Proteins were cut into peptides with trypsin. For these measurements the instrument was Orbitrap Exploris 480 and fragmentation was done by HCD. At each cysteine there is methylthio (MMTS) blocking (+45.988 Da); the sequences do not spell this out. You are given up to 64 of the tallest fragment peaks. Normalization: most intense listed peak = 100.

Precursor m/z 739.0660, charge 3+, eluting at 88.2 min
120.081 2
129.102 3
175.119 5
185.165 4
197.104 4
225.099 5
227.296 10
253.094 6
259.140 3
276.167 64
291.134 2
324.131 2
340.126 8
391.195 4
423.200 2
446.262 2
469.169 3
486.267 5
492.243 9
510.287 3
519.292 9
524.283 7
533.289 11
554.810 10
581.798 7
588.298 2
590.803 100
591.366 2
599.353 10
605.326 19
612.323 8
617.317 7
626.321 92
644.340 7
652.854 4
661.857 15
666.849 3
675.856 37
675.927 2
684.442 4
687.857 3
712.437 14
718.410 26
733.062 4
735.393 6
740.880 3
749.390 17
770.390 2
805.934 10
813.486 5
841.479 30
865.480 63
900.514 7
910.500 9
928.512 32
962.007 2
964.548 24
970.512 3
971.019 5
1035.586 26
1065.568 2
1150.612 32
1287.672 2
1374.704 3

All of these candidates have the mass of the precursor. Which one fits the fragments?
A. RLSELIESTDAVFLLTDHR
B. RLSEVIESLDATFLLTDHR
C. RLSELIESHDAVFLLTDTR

The peptide is RLSELIESHDAVFLLTDTR (C). b and y ion matches: 10 for A, 2 for B and 27 for C.

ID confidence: 90%
Annotated peaks:
- b10++, 590.803
- b11++, 626.321
- y2, 276.167
- y7, 865.480
- b12++, 675.856
- b8, 928.512
- y10, 1150.612
- b7, 841.479
- y9, 1035.586
- y6, 718.410
- y8, 964.548
- y5, 605.326
- b13++, 749.390
- b6, 712.437
- b9++, 533.289
- b5, 599.353
- b14++, 805.934
- b8-H2O, 910.500
- y4, 492.243
- int. SHD, 340.126
- a8, 900.514
- b11-H2O++, 617.317
- y11++, 644.340
- b10-H2O++, 581.798
- b9-H2O++, 524.283
- int. HD, 253.094
- y1, 175.119
- b4, 486.267
- int. SH, 225.099
- a7, 813.486
- b17++ isotope, 971.019
- precursor-H2O+++, 733.062
- int. SH-CO, 197.104
- y3, 391.195
- a6, 684.442
- b12-H2O++, 666.849
- y12, 1374.704
- int. ESHD, 469.169
- y2-NH3, 259.140
- y12++, 687.857
- b17++, 970.512
- b13-NH3++, 740.880
- b9, 1065.568
- int. HDAV, 423.200
- int. HDA, 324.131
- y11, 1287.672
- immonium F, 120.081
- y5-NH3, 588.298
- b17-NH3++, 962.007